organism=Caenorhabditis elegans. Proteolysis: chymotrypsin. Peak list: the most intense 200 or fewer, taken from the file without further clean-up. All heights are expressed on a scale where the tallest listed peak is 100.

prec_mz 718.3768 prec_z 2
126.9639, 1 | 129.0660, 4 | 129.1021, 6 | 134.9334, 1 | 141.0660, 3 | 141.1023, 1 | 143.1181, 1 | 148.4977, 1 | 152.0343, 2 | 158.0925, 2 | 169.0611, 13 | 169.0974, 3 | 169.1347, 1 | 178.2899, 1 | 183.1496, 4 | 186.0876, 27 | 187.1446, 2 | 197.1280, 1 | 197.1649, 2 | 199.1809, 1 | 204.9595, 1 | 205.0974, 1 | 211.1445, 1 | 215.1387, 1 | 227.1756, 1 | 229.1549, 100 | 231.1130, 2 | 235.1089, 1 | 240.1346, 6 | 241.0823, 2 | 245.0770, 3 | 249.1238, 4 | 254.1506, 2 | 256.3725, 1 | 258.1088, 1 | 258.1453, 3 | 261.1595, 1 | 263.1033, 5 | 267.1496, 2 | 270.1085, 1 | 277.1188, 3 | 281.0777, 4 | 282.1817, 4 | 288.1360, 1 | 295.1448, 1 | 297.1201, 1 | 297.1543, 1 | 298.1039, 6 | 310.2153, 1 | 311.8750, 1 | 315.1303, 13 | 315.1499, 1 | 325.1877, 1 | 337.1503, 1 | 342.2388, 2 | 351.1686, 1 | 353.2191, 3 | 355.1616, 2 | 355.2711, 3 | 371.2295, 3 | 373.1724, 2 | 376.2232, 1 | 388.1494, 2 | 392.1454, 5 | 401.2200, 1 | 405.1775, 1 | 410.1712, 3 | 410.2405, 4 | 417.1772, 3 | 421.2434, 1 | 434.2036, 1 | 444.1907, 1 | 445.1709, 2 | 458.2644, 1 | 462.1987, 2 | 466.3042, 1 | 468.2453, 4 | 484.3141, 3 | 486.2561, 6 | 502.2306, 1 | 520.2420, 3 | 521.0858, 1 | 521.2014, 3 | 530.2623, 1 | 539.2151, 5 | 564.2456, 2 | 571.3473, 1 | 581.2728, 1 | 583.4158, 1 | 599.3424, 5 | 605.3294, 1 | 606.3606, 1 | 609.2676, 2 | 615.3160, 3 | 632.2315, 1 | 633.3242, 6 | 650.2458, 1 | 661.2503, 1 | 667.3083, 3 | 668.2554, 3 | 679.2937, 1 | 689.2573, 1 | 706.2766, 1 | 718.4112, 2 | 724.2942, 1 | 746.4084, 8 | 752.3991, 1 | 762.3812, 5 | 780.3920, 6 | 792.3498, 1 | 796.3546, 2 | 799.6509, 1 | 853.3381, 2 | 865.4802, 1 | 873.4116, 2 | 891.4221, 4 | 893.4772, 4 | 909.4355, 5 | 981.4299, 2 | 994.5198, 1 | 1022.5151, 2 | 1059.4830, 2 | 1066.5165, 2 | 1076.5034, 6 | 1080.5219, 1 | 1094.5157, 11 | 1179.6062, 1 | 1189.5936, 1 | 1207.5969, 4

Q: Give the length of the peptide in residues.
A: 12 amino acid residues.

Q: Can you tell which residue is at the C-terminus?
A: Leucine or isoleucine (L/I)

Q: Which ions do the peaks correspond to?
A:
158.0925  a2
169.0611  b2-NH3
186.0876  b2
199.1809  LL-CO internal
211.1445  y2-H2O
227.1756  LL internal
229.1549  y2
235.1089  FD-CO internal
240.1346  EK-H2O internal
245.0770  DE internal
249.1238  EF-CO internal
258.1088  QE internal
258.1453  EK internal
263.1033  FD internal
267.1496  FF-CO internal
277.1188  EF internal
295.1448  FF internal
297.1201  b3-H2O
298.1039  b3-NH3
315.1303  b3
342.2388  y3
353.2191  EKL-H2O internal
355.1616  DEK-H2O internal
355.2711  KLL internal
371.2295  EKL internal
373.1724  DEK internal
392.1454  FDE internal
405.1775  QEF internal
410.1712  FFD internal
434.2036  a4
444.1907  b4-H2O
445.1709  b4-NH3
462.1987  b4
484.3141  EKLL internal
486.2561  DEKL internal
520.2420  FDEK internal
539.2151  EFFD internal
581.2728  a5
583.4158  y5
609.2676  b5
706.2766  b6-H2O
724.2942  b6
853.3381  b7
981.4299  b8
1066.5165  a9
1076.5034  b9-H2O
1094.5157  b9
1179.6062  a10
1189.5936  b10-H2O
1207.5969  b10

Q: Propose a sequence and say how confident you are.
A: GQEFFDEKLLPL
Certainty: secure
Other candidates: -

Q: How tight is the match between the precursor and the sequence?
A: Calculated m/z: 718.3770; error: -0.3 ppm.

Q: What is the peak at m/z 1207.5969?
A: m/z 1207.5969 is identified as b10, representing the first 10 residues (GQEFFDEKLL), charge 1+.

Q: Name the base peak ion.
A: The annotation at m/z 229.1549 is y2, which stands for the last 2 residues (PL), charge 1+.